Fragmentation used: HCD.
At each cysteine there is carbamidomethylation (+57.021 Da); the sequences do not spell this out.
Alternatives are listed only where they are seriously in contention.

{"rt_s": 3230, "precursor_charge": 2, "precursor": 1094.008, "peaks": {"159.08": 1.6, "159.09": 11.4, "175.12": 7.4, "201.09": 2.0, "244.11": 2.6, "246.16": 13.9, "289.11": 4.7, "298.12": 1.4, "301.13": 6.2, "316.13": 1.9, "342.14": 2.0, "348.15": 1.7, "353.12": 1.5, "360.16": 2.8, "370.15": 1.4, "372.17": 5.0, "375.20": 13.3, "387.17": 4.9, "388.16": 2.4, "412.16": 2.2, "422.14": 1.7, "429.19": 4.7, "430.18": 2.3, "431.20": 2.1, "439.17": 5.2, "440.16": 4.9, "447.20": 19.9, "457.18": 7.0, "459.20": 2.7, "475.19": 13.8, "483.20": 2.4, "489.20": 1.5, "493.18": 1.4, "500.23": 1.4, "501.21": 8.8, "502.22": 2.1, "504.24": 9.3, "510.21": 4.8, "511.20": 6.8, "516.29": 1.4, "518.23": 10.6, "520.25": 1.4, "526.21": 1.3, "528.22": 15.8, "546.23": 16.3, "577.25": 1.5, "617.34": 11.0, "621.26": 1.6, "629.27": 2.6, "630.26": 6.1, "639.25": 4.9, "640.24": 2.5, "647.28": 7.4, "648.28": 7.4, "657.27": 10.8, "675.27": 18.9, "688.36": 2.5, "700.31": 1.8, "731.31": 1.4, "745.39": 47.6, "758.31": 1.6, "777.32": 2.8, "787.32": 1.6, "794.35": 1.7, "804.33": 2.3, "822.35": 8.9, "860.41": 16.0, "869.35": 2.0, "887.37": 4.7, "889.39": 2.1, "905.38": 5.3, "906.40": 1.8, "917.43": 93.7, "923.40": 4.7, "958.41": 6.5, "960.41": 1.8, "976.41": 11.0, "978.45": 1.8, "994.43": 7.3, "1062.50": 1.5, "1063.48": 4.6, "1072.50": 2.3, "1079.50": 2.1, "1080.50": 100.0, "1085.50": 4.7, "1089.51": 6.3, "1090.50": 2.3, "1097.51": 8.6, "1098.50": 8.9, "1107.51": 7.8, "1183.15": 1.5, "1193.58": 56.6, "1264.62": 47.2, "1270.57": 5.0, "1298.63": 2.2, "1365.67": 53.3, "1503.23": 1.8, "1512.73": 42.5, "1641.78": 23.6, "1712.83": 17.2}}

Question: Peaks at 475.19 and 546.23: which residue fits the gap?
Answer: For a gap of 71.04, the match is alanine (A), with residue mass 71.04.

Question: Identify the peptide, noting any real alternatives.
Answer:
  SSGGWAEFTALYGDGALEEAR, confident, 99%

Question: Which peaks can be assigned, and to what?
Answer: 159.09 imm. W, 175.12 y1, 201.09 internal-AE, 244.11 internal-GW, 246.16 y2, 289.11 b4, 301.13 internal-GGW, 348.15 internal-AEF, 372.17 internal-GGWA, 375.20 y3, 387.17 internal-WAE, 388.16 internal-SGGW, 447.20 a5, 457.18 b5-18, 475.19 b5, 504.24 y4, 518.23 a6, 528.22 b6-18, 546.23 b6, 647.28 a7, 657.27 b7-18, 675.27 b7, 688.36 y6, 745.39 y7, 794.35 a8, 804.33 b8-18, 822.35 b8, 860.41 y8, 905.38 b9-18, 917.43 y9, 923.40 b9, 976.41 b10-18, 978.45 y18^2, 994.43 b10, 1062.50 y10-18, 1080.50 y10, 1085.50 prec-17^2, 1089.51 b11-18, 1107.51 b11, 1193.58 y11, 1264.62 y12, 1270.57 b12, 1365.67 y13, 1512.73 y14, 1641.78 y15, 1712.83 y16

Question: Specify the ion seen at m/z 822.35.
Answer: m/z 822.35 is assigned as b8, that is, the first 8 residues (SSGGWAEF), charge 1+.